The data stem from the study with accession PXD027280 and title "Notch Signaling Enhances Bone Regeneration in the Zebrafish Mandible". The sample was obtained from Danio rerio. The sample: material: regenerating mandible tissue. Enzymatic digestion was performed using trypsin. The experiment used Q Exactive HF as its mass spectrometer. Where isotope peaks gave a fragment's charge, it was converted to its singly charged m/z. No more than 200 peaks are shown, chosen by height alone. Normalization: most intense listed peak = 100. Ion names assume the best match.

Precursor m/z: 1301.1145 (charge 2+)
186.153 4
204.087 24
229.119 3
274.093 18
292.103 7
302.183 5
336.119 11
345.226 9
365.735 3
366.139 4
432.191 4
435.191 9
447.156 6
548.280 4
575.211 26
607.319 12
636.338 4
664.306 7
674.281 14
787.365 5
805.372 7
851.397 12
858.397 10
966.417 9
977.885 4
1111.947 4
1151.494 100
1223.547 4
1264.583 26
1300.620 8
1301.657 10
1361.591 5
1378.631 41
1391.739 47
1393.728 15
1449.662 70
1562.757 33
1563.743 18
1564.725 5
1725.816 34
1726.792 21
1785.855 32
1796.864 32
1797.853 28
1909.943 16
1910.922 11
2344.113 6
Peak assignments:
internal-GYD	336.119
y3	345.226
internal-GYDV	435.191
b5-H2O	575.211
y5	607.319
b6-H2O	674.281
b7-H2O	787.365
b7	805.372
y7	851.397
b8-H2O	858.397
y8	966.417
y10	1151.494
y11	1264.583
y12-NH3	1361.591
y12	1378.631
y13	1449.662
y14	1562.757
y15	1725.816
y16	1796.864
y16 isotope	1797.853
y17	1909.943
y21	2344.113
Call: EQGYDVIAYLANIGQDEDFDVAR (prob. 0.99)
Mods: none
Elemental formula: C114H169N29O41
Calculated mass: 2600.2031 Da
Precursor error: +4.4 ppm
Cleavages seen: 13 of 22
Protein match: Argininosuccinate synthase (ass1, Q66I24)
Observed mass: 2600.214 Da
Residues the ladder does not order: E1-Q2, G3-V6, G14-Q15, E17-D18, F19-D20, V21-R23